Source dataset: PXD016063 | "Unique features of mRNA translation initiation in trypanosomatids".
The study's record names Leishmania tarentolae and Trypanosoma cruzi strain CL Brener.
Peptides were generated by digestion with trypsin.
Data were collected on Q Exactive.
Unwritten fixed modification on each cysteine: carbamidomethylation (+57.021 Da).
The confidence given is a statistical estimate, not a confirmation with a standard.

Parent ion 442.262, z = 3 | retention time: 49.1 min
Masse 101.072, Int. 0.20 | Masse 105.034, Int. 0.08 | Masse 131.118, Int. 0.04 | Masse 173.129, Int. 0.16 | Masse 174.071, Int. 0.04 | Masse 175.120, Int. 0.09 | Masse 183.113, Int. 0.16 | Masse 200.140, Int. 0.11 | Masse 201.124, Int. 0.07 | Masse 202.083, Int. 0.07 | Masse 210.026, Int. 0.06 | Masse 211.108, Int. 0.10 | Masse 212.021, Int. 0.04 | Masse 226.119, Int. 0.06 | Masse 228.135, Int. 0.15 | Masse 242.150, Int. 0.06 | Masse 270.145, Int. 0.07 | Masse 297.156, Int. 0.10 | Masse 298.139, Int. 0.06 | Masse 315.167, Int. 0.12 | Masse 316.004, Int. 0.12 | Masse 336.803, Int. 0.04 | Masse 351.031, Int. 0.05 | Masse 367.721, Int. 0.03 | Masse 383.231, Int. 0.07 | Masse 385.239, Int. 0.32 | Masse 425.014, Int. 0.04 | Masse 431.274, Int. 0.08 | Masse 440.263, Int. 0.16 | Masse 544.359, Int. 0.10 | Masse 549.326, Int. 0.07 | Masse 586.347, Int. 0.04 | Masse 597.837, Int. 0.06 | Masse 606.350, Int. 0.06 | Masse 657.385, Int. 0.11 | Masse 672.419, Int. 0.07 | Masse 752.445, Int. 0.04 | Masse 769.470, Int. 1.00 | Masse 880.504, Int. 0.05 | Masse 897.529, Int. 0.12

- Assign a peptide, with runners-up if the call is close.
  LNSLQPQIQKR (99%)

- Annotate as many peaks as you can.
  y6: 769.470
y6++: 385.239
imm. Q: 101.072
int SL-CO: 173.129
int SL-H2O: 183.113
b2: 228.135
y7: 897.529
b3: 315.167
a2: 200.140
y4: 544.359
b2-NH3: 211.108
b3-H2O: 297.156
y1: 175.120
y3: 431.274
y5: 672.419
int SL: 201.124
y9++: 549.326
int NS: 202.083
b3-NH3: 298.139
y10-NH3++: 597.837
int LQ: 242.150
y10++: 606.350
int QP: 226.119
y7-NH3: 880.504
y6-NH3: 752.445